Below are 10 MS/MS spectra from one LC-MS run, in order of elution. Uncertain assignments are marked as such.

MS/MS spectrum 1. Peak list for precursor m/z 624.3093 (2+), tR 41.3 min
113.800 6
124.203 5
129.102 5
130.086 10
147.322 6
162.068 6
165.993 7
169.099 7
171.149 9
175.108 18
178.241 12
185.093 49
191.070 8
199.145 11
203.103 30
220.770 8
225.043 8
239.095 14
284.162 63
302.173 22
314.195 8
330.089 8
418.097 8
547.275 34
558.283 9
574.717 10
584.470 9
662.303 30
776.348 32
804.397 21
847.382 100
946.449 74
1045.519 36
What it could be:
1. TTVVANN[Deamidated]GDEVK (prob. 98%)
Modified residues: deamidation on N7 | Chemical formula: C51H86N14O22 | Source protein: Uterine Lumin Expressed/locailized (ule-5, Q9XWT3) | Observed mass: 1246.604 Da | Order taken from the database: G8-K12
What each peak is: {"y1-18": 129.102, "y1-17": 130.086, "internal VV-28": 171.149, "a2": 175.108, "b2-18": 185.093, "internal VV": 199.145, "b2": 203.103, "b3-18": 284.162, "b3": 302.173, "y5": 547.275, "y6": 662.303, "y7": 776.348, "y8": 847.382, "y9": 946.449, "y10": 1045.519}

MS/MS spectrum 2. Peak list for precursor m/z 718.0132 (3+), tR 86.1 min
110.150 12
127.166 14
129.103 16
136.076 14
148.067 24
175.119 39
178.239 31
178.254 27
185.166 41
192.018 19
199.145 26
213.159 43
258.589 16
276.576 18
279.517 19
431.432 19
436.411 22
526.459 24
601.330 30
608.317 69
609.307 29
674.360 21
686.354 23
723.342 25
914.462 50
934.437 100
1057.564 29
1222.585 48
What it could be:
1. VVFRPC[Carbamidomethyl]IANC[Carbamidomethyl]PNDGVNYR selected as M+1 (prob. 90%)
Modified residues: carbamidomethylation on C6 and carbamidomethylation on C10 | Chemical formula: C92H143N29O27S2 | Source protein: Cubilin (clec-41, P90732) | Observed mass: 2151.018 Da (M+1 peak) | Order taken from the database: F3-N9, P11-N12, G14-Y17
What each peak is: {"imm. Y": 136.076, "y1": 175.119, "b2": 199.145, "y5": 608.317, "b10^2": 609.307, "y6": 723.342, "y8": 934.437, "b9": 1057.564}

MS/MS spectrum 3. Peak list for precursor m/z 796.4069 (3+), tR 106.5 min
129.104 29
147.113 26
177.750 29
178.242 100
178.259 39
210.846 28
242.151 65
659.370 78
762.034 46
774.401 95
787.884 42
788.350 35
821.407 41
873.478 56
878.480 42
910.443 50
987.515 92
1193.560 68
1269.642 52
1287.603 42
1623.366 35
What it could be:
1. LQESEVHSIYTLNVN[Deamidated]GQEVVK (prob. 90%)
Modified residues: deamidation on N15 | Chemical formula: C104H167N27O37 | Source protein: Vitellogenin-3 (vit-3, Q9N4J2) | Observed mass: 2386.199 Da | Order taken from the database: L1-Q2, E3-S8, I9-T11, G16-V20
What each peak is: {"y1-18": 129.104, "y1": 147.113, "b2": 242.151, "y6": 659.370, "y7": 774.401, "y8": 873.478, "b8": 910.443, "y9": 987.515, "b11": 1287.603}

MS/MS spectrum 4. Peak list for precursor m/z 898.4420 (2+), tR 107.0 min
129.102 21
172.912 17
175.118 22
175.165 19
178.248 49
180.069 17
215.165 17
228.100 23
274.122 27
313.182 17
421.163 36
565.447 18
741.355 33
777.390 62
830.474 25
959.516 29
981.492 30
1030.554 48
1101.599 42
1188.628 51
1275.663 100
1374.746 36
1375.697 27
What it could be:
1. LC[Carbamidomethyl]M[Oxidation]VSSAAEATEQILR selected as M+1 (prob. 99%)
Modified residues: carbamidomethylation on C2 and oxidation on M3 | Chemical formula: C73H127N21O27S2 | Source protein: T-complex protein 1 subunit beta (cct-2, P47207) | Observed mass: 1794.869 Da (M+1 peak) | Order taken from the database: L1-C2, A10-L15
What each peak is: {"y1": 175.118, "b2": 274.122, "b3": 421.163, "y7": 830.474, "y8": 959.516, "y9": 1030.554, "y10": 1101.599, "y11": 1188.628, "y12": 1275.663, "y13": 1374.746}

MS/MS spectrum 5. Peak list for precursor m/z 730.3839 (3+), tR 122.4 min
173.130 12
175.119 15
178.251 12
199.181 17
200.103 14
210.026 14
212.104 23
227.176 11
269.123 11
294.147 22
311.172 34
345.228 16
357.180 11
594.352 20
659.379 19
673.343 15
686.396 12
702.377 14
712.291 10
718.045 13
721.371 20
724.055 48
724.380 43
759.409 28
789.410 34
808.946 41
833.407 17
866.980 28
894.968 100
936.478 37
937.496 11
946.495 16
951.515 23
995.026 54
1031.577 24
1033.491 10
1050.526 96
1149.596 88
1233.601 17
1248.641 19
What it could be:
1. QASIGDVNTDRPGIFSIIER selected as M+1 (prob. 90%)
Modified residues: none | Chemical formula: C94H154N28O32 | Source protein: Acyl-CoA-binding protein homolog 3 (acbp-3, Q20507) | Observed mass: 2188.130 Da (M+1 peak) | Order taken from the database: Q1-A2, G5-D6, T9-D10, P12-E19
What each peak is: {"y1": 175.119, "internal II-28": 199.181, "b2": 200.103, "internal II": 227.176, "b3-18": 269.123, "y10^2": 594.352, "y12^2": 702.377, "precursor-18^3": 724.055, "precursor-17^3": 724.380, "y13^2": 759.409, "y14^2": 808.946, "y16^2": 894.968, "y17^2": 951.515, "y18^2": 995.026, "y9": 1031.577}

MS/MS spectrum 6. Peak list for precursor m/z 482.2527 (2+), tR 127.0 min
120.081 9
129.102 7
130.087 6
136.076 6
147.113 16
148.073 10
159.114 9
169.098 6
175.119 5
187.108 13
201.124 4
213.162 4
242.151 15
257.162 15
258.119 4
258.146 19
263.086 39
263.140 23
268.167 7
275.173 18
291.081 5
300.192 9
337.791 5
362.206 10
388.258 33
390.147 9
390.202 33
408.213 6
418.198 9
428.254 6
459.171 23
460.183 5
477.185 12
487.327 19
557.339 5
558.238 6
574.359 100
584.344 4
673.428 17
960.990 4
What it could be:
1. C[Pyro-carbamidomethyl]FVSVIQK (prob. 75%)
2. something unlisted (prob. 25%)
Observed mass: 962.491 Da
What each peak is: {"imm. F": 120.081, "y1-18": 129.102, "y1-17": 130.087, "y1": 147.113, "internal VS-28": 159.114, "internal VS-18": 169.098, "internal VS": 187.108, "internal VI": 213.162, "internal IQ": 242.151, "y2-18": 257.162, "y2-17": 258.146, "a2": 263.086, "y2": 275.173, "b2": 291.081, "internal SVI": 300.192, "y3": 388.258, "b3": 390.147, "internal SVIQ": 428.254, "b4-18": 459.171, "b4": 477.185, "y4": 487.327, "y5-17": 557.339, "b5-18": 558.238, "y5": 574.359, "y6": 673.428}

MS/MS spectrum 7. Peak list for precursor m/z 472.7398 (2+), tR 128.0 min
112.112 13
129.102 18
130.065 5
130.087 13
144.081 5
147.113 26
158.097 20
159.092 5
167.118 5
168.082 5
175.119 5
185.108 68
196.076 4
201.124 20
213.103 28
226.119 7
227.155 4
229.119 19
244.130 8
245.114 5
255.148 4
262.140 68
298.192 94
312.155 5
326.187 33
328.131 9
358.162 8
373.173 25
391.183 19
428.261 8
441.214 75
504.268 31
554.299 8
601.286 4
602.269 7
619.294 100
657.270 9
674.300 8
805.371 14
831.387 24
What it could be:
1. [Delta:H(2)C(2)]-IWDLEDK (prob. 85%)
2. something unlisted (prob. 15%)
Modified residues: an acetaldehyde adduct on the N-terminus | Source protein: Small ribosomal subunit protein RACK1 (rack-1, Q21215) | Observed mass: 943.465 Da | Order taken from the database: none
What each peak is: {"a1": 112.112, "y1-18": 129.102, "y1-17": 130.087, "y1": 147.113, "imm. W": 159.092, "internal DL-28": 201.124, "internal DL": 229.119, "y2-18": 244.130, "y2-17": 245.114, "y2": 262.140, "a2": 298.192, "b2": 326.187, "internal DLE": 358.162, "y3-18": 373.173, "y3": 391.183, "b3": 441.214, "y4": 504.268, "b4": 554.299, "y5-18": 601.286, "y5-17": 602.269, "y5": 619.294, "y6": 805.371}

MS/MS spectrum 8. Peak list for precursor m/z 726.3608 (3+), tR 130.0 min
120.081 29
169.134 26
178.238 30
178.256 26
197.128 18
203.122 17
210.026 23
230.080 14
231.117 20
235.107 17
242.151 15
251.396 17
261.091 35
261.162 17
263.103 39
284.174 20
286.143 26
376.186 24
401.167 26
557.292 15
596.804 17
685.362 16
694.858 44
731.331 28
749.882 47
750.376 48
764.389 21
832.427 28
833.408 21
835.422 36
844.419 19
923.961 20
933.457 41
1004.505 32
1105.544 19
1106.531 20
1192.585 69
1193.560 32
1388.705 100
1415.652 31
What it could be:
1. N[Deamidated]GIDFIQPVSTATFQC[Carbamidomethyl]IHK (prob. 90%)
Modified residues: deamidation on N1 and carbamidomethylation on C16 | Chemical formula: C97H149N25O30S | Source protein: LYSozyme (lys-4, Q20964) | Observed mass: 2176.061 Da | Order taken from the database: N1-I3, F5-Q7, P8-V9, C16-I17, H18-K19
What each peak is: {"imm. F": 120.081, "internal PV-28": 169.134, "internal PV": 197.128, "internal IQ": 242.151, "internal FI": 261.162, "internal DF": 263.103, "y2": 284.174, "b3": 286.143, "internal IDF": 376.186, "b4": 401.167, "y4": 557.292, "y10^2": 596.804, "y5": 685.362, "y12^2": 694.858, "y13-18^2": 749.882, "y13-17^2": 750.376, "y6": 832.427, "y7": 933.457, "y8": 1004.505, "y9": 1105.544, "y10": 1192.585, "y12": 1388.705}

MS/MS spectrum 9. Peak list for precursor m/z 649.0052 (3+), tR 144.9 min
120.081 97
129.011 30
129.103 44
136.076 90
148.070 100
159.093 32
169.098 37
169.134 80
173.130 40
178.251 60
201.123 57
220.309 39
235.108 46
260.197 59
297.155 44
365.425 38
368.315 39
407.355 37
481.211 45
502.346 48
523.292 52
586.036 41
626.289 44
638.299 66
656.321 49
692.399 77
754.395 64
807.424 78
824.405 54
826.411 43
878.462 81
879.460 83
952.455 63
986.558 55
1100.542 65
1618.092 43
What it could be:
1. TPC[Carbamidomethyl]PLSPAQLADFGLDIK selected as M+2 (prob. 90%)
Modified residues: carbamidomethylation on C3 | Chemical formula: C87H139N21O27S | Source protein: MIF4G domain-containing protein (ifg-1, A0A486WX07) | Observed mass: 1943.994 Da (M+2 peak) | Order taken from the database: T1-A8, F13-D16, I17-K18
What each peak is: {"imm. F": 120.081, "y1-18": 129.103, "y2": 260.197, "internal PAQ": 297.155, "b6-18": 638.299, "y6": 692.399, "y7": 807.424, "b8": 824.405, "y8": 878.462, "y8 isotope": 879.460, "b9": 952.455}

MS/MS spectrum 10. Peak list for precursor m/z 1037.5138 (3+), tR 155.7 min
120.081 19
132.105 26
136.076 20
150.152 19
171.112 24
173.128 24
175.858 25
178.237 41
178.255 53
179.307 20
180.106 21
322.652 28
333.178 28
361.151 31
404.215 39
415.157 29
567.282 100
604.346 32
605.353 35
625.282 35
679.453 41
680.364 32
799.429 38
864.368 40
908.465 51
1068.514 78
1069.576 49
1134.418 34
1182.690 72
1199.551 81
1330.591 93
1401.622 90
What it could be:
1. KPVIAAVN[Deamidated]GFALGGGNELAMMC[Carbamidomethyl]DIIYAGEK (prob. 90%)
Modified residues: deamidation on N8 and carbamidomethylation on C22 | Chemical formula: C137H220N34O42S3 | Source protein: Probable enoyl-CoA hydratase, mitochondrial (ech-6, P34559) | Observed mass: 3109.520 Da | Order taken from the database: K1-V7, N8-L12, G13-L18, D23-I24, G28-K30
What each peak is: {"imm. F": 120.081, "imm. Y": 136.076, "internal AV": 171.112, "y3": 333.178, "y4": 404.215, "y5": 567.282, "b7": 679.453, "y6": 680.364, "y8": 908.465, "y9": 1068.514, "b12": 1182.690, "y10": 1199.551, "y11": 1330.591, "y12": 1401.622}

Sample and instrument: Sample origin: Caenorhabditis elegans. The study asks how two protective Pseudomonas isolates from the natural C. elegans microbiota change the host proteome. Wild-type worms were raised on peptone-free medium plates with lawns of P. lurida MYb11, P. fluorescens MYb115 or the control E. coli OP50, and were harvested as young adults, with four biological replicates per diet. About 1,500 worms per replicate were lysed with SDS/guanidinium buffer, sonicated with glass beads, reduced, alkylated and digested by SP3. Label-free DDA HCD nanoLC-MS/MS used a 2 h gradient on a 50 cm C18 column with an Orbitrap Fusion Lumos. Conditions of this sample: material: whole body; genotype: wild type; treatment: Escherichia coli OP50 (control); time: 12 h post L4 (young adult); medium: peptone-free medium plates. The digestion used trypsin. Spectra were recorded on Orbitrap Fusion Lumos using HCD fragmentation.